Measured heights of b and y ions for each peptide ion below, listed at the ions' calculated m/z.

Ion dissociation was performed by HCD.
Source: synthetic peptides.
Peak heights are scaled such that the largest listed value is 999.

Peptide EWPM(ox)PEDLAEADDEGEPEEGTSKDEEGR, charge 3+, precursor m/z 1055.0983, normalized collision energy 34
175.119 [116] (y1)
181.095 [227] (y3++)
232.140 [218] (y2)
316.129 [70] (b2)
361.183 [60] (y3)
461.217 [64] (y8++)
490.226 [380] (y4)
605.253 [228] (y5)
667.297 [610] (y12++)
733.348 [84] (y6)
760.329 [88] (y14++)
820.380 [158] (y7)
921.427 [142] (y8)
939.877 [58] (y17++)
978.449 [403] (y9)
1075.436 [120] (y20++)
1107.491 [200] (y10)
1131.978 [77] (y21++)
1236.534 [72] (y11)
1302.539 [263] (y24++)
1333.587 [999] (y12)
1519.651 [143] (y14)
1648.693 [63] (y15)
1763.720 [66] (y16)

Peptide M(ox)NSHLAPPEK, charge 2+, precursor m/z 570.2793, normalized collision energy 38
147.113 [296] (y1)
262.086 [132] (b2)
276.155 [67] (y2)
300.134 [25] (b5++)
335.652 [112] (b6++)
349.118 [80] (b3)
373.208 [342] (y3)
384.179 [83] (b7++)
396.224 [67] (y7++)
439.740 [40] (y8++)
470.261 [999] (y4)
486.177 [190] (b4)
496.762 [29] (y9++)
541.298 [195] (y5)
599.261 [186] (b5)
654.382 [101] (y6)
670.298 [519] (b6)
767.350 [25] (b7)
791.441 [59] (y7)
878.473 [42] (y8)
992.516 [11] (y9)

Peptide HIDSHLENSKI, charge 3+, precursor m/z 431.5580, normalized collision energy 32
132.102 [476] (y1)
251.150 [650] (b2)
260.197 [222] (y2)
295.638 [999] (b5++)
347.229 [100] (y3)
352.180 [334] (b6++)
366.177 [469] (b3)
416.701 [716] (b7++)
420.732 [27] (y7++)
453.209 [576] (b4)
461.272 [105] (y4)
464.248 [82] (y8++)
473.723 [556] (b8++)
517.239 [253] (b9++)
521.762 [77] (y9++)
578.304 [55] (y10++)
590.268 [902] (b5)
703.352 [254] (b6)
832.395 [127] (b7)
946.438 [77] (b8)
1042.516 [54] (y9)

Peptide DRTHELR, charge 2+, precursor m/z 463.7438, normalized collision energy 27
175.119 [253] (y1)
272.135 [60] (b2)
288.203 [731] (y2)
320.146 [32] (b5++)
373.183 [24] (b3)
376.688 [33] (b6++)
406.230 [999] (y6++)
510.242 [68] (b4)
554.305 [23] (y4)
639.284 [573] (b5)
655.352 [140] (y5)
752.369 [150] (b6)